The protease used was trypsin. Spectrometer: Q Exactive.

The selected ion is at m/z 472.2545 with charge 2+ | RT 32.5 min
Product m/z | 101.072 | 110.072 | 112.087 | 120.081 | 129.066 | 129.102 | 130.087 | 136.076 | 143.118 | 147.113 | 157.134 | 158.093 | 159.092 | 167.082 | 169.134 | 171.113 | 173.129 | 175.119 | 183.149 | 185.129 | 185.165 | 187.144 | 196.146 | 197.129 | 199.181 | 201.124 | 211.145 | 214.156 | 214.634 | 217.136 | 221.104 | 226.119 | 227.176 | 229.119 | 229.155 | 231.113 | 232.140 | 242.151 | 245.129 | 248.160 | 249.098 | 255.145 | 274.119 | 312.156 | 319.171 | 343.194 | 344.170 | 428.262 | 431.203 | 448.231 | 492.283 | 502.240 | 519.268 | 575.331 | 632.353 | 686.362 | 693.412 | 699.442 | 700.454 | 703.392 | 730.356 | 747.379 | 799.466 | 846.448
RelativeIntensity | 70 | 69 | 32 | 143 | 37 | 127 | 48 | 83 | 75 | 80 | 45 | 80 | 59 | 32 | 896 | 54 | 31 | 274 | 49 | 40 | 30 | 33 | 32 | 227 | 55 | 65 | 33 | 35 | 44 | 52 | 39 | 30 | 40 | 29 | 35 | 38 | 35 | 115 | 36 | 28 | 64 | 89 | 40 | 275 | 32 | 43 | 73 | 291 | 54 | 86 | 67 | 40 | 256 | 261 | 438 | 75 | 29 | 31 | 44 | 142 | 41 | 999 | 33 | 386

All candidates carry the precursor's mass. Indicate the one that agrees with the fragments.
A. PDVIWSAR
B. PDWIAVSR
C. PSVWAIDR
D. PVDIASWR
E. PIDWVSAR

D. Matched b and y ion counts: 5 for A, 2 for B, 2 for C, 8 for D and 3 for E.

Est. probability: 0.99
Fragment ions:
112.087	immonium R-NH3
157.134	int IA-CO
158.093	y(1)-NH3
159.092	immonium W
169.134	a(2)
175.119	y(1)
185.129	int IA
197.129	b(2)
201.124	int DI-CO
229.119	int DI
274.119	int SW
312.156	b(3)
344.170	y(2)-NH3
431.203	y(3)-NH3
448.231	y(3)
502.240	y(4)-NH3
519.268	y(4)
632.353	y(5)
730.356	y(6)-NH3
747.379	y(6)
846.448	y(7)